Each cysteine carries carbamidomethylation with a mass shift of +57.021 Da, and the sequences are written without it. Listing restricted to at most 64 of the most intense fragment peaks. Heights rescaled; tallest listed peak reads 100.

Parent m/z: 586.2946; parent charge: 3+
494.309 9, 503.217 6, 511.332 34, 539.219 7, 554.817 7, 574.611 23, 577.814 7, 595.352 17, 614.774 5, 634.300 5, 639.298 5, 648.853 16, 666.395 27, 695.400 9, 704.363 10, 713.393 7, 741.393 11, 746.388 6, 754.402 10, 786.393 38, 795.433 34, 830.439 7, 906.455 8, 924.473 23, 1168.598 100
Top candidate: GQM[Oxidation]QKPFEEATYALK 99%
PTMs: oxidation on M3
Molecular formula: C78H121N19O25S
Theoretical neutral mass: 1755.8502 Da
Precursor mass error: +6.7 ppm
Intensity explained: 69%
Protein match: Peptidyl-prolyl cis-trans isomerase Pin1 (PIN1, Q9SL42)
Protein positions: 84-98
Organism: Arabidopsis thaliana
Measured neutral mass: 1755.862 Da
Residues the ladder does not order: G1-Q2, M3-Q4, P6-F7, Y12-K15
Assigned peaks:
m/z 494.309: y4+
m/z 503.217: internal-PFEE
m/z 595.352: y5+
m/z 648.853: y11++
m/z 666.395: y6+
m/z 704.363: y12-NH3++
m/z 754.402: y13-CH4SO++
m/z 786.393: y13++
m/z 795.433: y7+
m/z 906.455: y8-H2O+
m/z 924.473: y8+
m/z 1168.598: y10+

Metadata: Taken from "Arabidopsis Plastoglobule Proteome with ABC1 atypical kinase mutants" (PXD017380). This sample is of Arabidopsis thaliana origin. enzyme=trypsin. Instrument: Q Exactive.